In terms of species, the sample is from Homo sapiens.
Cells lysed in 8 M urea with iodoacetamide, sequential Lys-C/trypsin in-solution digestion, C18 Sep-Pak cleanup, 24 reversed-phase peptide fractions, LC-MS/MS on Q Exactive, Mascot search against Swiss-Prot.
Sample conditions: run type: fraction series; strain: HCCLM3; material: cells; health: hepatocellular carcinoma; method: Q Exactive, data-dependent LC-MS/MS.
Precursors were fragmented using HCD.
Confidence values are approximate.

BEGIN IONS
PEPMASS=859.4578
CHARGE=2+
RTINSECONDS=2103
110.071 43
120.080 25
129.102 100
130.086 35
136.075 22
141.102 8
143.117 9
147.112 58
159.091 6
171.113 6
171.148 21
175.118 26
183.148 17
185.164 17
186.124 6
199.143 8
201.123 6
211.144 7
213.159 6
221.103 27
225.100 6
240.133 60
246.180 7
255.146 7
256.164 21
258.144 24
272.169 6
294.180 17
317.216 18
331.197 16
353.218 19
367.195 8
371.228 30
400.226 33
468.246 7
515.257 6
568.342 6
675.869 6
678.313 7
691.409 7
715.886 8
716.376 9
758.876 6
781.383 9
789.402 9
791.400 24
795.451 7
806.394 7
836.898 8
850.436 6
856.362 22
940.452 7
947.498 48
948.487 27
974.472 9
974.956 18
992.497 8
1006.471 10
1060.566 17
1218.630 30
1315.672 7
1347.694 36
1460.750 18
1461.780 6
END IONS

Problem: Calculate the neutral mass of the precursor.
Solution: In daltons, 1716.901, from (m/z − 1.00728) × 2.

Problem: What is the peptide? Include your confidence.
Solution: {"EKIEGTLGVLYDQPR": "99%"}

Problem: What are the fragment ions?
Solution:
- 136.075: Imm-Y
- 175.118: y1
- 240.133: b2-H2O
- 255.146: y2-NH3
- 258.144: b2
- 272.169: y2
- 353.218: b3-H2O
- 371.228: b3
- 400.226: y3
- 515.257: y4
- 678.313: y5
- 791.400: y6
- 850.436: parent-H2O^2
- 947.498: y8
- 1060.566: y9
- 1218.630: y11
- 1347.694: y12
- 1460.750: y13

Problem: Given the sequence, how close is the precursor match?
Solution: We calculate m/z 859.4596, so the error is -2.1 ppm.

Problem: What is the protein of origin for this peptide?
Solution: Mediator of RNA polymerase II transcription subunit 12 (MED12, Q93074), residues 716 to 730.

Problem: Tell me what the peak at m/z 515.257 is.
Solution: The identity of the m/z 515.257 peak is y4: the last 4 residues (DQPR), charge 1+.

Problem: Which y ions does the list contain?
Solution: y1, y2, y3, y4, y5, y6, y8, y9, y11, y12 and y13.